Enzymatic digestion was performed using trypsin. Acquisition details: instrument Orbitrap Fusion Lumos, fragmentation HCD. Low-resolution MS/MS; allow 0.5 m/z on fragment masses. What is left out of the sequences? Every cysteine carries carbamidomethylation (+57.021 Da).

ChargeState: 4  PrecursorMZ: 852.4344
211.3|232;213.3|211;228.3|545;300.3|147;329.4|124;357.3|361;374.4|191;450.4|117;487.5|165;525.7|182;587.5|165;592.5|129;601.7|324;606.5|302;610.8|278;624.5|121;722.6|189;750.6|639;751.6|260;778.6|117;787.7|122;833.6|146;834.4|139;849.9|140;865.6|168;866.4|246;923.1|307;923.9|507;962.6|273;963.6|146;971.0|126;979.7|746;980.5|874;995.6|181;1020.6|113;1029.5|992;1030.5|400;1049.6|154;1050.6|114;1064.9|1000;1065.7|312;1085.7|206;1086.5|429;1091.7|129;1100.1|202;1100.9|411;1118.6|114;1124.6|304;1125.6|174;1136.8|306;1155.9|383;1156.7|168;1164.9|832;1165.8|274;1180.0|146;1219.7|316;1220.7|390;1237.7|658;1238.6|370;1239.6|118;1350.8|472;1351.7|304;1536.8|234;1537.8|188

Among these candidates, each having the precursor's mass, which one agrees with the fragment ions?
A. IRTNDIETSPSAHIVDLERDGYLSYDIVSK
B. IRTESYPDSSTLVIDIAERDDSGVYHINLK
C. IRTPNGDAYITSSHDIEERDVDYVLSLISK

IRTESYPDSSTLVIDIAERDDSGVYHINLK, listed as B.

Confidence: 0.99
Fragment matches: 374.4 is y3, 487.5 is y4, 525.7 is b9(2+), 587.5 is b5, 606.5 is y5-H2O, 624.5 is y5, 722.6 is a6, 750.6 is b6, 751.6 is b6 isotope, 787.7 is y6, 865.6 is y15(2+), 923.1 is y16(2+), 962.6 is b8, 963.6 is b8 isotope, 979.7 is y17(2+), 1029.5 is y18(2+), 1049.6 is b9, 1050.6 is b9 isotope, 1085.7 is y19(2+), 1118.6 is b10-H2O, 1180.0 is y21(2+) or b21-H2O(2+), 1219.7 is b11-H2O, 1237.7 is b11, 1238.6 is b11 isotope, 1350.8 is b12, 1351.7 is b12 isotope